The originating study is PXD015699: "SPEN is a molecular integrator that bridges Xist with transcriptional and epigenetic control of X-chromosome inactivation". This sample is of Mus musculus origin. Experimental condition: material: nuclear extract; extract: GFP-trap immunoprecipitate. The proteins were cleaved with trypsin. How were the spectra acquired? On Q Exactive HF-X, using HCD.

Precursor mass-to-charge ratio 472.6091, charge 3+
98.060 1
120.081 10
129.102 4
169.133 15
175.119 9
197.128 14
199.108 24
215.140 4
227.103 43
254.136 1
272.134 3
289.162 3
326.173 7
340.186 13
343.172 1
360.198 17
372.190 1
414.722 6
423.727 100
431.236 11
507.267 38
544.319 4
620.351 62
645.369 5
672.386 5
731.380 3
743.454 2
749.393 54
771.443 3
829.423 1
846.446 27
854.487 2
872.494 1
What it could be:
1. FSRLPAVTLAANR (99%)
Elemental formula: C63H106N20O17
Error: +0.7 ppm
Share of listed intensity explained: 15%
Bond coverage: 7 of 12
From protein: Histone-lysine N-methyltransferase, H3 lysine-36 specific (Nsd1, O88491)
Species: Mus musculus
Fragment matches:
98.060 1 unassigned
120.081 10 Imm-F
129.102 4 unassigned
169.133 15 unassigned
175.119 9 y1
197.128 14 unassigned
199.108 24 unassigned
215.140 4 unassigned
227.103 43 unassigned
254.136 1 unassigned
272.134 3 y2-NH3
289.162 3 y2
326.173 7 unassigned
340.186 13 unassigned
343.172 1 y3-NH3
360.198 17 y3
372.190 1 unassigned
414.722 6 unassigned
423.727 100 unassigned
431.236 11 y4
507.267 38 unassigned
544.319 4 y5
620.351 62 unassigned
645.369 5 y6
672.386 5 b6
731.380 3 unassigned
743.454 2 a7
749.393 54 unassigned
771.443 3 b7
829.423 1 unassigned
846.446 27 unassigned
854.487 2 b8-H2O
872.494 1 b8
Further peaks fit a co-eluting peptide: VPELFANR [z=2] - 197.128 = b2, 326.173 = b3, 507.267 = y4, 620.351 = y5, 749.393 = y6, 846.446 = y7